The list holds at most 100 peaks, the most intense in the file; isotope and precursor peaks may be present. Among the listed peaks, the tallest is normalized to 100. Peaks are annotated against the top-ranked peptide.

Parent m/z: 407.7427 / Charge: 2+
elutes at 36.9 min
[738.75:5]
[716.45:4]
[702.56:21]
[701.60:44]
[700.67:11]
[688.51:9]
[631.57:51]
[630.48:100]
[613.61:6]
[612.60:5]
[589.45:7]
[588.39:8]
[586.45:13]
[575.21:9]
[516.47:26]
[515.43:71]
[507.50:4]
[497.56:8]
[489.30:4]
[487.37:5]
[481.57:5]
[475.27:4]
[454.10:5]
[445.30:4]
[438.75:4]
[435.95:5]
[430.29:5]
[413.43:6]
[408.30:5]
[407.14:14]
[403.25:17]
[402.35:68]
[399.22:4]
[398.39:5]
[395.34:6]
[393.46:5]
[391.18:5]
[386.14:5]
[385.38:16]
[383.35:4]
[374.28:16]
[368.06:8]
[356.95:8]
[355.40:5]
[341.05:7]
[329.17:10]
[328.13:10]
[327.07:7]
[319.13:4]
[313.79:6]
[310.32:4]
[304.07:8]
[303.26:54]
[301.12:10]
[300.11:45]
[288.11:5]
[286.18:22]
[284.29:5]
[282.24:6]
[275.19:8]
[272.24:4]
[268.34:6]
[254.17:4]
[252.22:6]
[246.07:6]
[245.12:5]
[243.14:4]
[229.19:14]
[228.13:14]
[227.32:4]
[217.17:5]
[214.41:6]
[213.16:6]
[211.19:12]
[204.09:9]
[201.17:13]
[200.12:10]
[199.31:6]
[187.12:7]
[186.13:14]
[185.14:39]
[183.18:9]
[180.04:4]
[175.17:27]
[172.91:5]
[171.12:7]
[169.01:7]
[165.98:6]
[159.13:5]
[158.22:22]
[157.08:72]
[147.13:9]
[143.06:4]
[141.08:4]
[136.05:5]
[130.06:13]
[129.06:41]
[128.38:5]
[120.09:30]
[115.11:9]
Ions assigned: 175.17 y1 | 303.26 y3 | 402.35 y4 | 515.43 y5 | 630.48 y6 | 701.60 y7 | 185.14 b2 | 300.11 b3 | 228.13 y2-H2O | 286.18 y3-NH3 | 282.24 b3-H2O | 395.34 b4-H2O | 272.24 a3 | 157.08 a2 or y1-H2O | 403.25 y4 M+1 | 516.47 y5 M+1 | 631.57 y6 M+1 | 702.56 y7 M+1
Rank 1: LADLVGAR
Match probability: 99%
Alternative assignments: none found
PTMs: none
Formula: C35H63N11O11
Share of listed intensity explained: 52%
Backbone bonds with an ion: 6 of 7
Protein match: dTDP-4-dehydrorhamnose reductase (TK0001_1611, A0A2N9ALN2)
Observed mass: 813.471 Da
Stretches of unproven order: G6-A7

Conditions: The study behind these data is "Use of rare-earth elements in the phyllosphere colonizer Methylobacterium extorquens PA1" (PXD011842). Material from Methylorubrum extorquens PA1 was analysed. Sample conditions: strain: PA1; material: bacterial cells. Cleavage enzyme: trypsin. Which instrument and fragmentation? Orbitrap Fusion and HCD. The fragment scans are low resolution (about ±0.5 m/z).